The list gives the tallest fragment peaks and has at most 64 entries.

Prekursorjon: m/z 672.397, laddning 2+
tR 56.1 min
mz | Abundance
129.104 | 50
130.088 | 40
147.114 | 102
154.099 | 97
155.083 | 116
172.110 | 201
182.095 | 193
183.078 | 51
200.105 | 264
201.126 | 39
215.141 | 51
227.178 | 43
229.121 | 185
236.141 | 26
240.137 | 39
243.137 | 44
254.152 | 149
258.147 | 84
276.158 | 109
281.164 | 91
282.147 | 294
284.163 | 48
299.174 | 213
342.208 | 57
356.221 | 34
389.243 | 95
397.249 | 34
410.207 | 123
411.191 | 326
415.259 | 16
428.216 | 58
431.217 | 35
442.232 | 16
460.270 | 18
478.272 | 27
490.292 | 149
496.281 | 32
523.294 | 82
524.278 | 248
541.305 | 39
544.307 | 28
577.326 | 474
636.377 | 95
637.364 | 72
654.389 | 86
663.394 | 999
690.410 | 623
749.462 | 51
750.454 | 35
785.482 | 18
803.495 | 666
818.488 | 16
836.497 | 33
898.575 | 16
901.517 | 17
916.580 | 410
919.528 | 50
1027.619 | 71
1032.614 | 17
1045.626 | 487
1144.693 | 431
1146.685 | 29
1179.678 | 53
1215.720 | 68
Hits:
  QAVELLLSTLEK (confidence 0.99)
Modifications: none | Chemical formula: C60H106N14O20 | From protein: Interferon-induced helicase C domain-containing protein 1 (IFIH1, Q9BYX4) | Protein's organism: Homo sapiens | Measured neutral mass: 1342.779 Da
Ion assignments:
y_1+ +K	147.114
y_2+ +E	276.158
y_3+ +L	389.243
y_4+ +T	490.292
y_5+ +S	577.326
y_6+ +L	690.410
y_7+ +L	803.495
y_8+ +L	916.580
y_9+ +E	1045.626
y_10+ +V	1144.693
y_11+ +A	1215.720
b_2+ +QA	200.105
b_3+ +V	299.174
b_4+ +E	428.216
b_5+ +L	541.305
b_6+ +L	654.389
y_1-H2O+	129.104
y_1-NH3+	130.088
y_2-H2O+	258.147
y_7-H2O+	785.482
y_8-H2O+	898.575
y_9-H2O+	1027.619
b_2-H2O+	182.095
b_2-NH3+	183.078
b_3-H2O+	281.164
b_3-NH3+	282.147
b_4-H2O+	410.207
b_4-NH3+	411.191
b_5-H2O+	523.294
b_5-NH3+	524.278
b_6-H2O+	636.377
b_6-NH3+	637.364
b_7-H2O+	749.462
b_7-NH3+	750.454
b_8-H2O+	836.497
b_11-H2O+	1179.678
a_2+	172.110
p-H2O++	663.394
internal LS	201.126
internal TL	215.141
internal LL	227.178
internal VE	229.121
internal EL	243.137
internal VEL	342.208
internal ELL	356.221
internal LLST	415.259
internal STLE	431.217

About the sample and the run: The biological material was derived from Homo sapiens. Fragmented using HCD.